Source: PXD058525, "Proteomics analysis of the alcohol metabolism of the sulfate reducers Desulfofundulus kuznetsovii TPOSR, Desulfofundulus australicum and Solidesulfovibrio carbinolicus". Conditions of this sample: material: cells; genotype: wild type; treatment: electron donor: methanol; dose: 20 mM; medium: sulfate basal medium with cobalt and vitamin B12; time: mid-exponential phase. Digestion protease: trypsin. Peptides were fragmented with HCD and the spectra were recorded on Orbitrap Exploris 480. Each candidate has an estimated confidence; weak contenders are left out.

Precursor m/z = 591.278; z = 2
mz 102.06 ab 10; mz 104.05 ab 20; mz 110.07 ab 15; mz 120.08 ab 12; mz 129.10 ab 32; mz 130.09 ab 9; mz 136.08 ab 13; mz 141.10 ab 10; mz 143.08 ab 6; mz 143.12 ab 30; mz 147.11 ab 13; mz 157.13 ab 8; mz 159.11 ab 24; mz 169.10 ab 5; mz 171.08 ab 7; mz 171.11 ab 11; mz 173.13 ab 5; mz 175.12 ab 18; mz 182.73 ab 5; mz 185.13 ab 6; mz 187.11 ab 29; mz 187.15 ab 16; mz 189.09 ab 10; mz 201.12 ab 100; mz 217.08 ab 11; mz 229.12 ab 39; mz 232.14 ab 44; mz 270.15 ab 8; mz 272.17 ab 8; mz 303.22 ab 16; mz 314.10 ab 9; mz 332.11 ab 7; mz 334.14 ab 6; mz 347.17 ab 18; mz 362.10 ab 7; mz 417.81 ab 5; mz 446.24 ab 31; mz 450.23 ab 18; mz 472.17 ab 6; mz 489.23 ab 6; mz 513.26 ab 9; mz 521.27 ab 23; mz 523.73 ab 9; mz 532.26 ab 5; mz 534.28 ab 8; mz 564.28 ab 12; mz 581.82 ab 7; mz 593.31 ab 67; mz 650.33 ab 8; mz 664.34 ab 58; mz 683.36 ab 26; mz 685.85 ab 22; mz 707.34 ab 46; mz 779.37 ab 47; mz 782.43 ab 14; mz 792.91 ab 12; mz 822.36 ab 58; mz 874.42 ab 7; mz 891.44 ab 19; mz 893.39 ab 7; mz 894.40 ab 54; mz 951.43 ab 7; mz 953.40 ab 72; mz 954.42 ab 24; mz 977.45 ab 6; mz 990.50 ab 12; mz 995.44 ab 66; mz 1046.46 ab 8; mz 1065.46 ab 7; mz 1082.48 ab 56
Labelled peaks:
- 120.08: immonium F
- 159.11: a2
- 169.10: b2-H2O
- 175.12: y1
- 187.11: b2
- 232.14: y2
- 270.15: b3-H2O
- 314.10: int(TDD-H2O)
- 332.11: int(TDD)
- 347.17: y3
- 446.24: y4
- 489.23: y9-H2O++
- 593.31: y5
- 664.34: y6
- 779.37: y7
- 894.40: y8
- 977.45: y9-H2O
- 995.44: y9
- 1065.46: y10-NH3
- 1082.48: y10
Candidate: VSTDDAFVDGR (firm, 99%)
Modifications: none
Monoisotopic mass: 1180.5360 Da
Observed mass: 1180.541 Da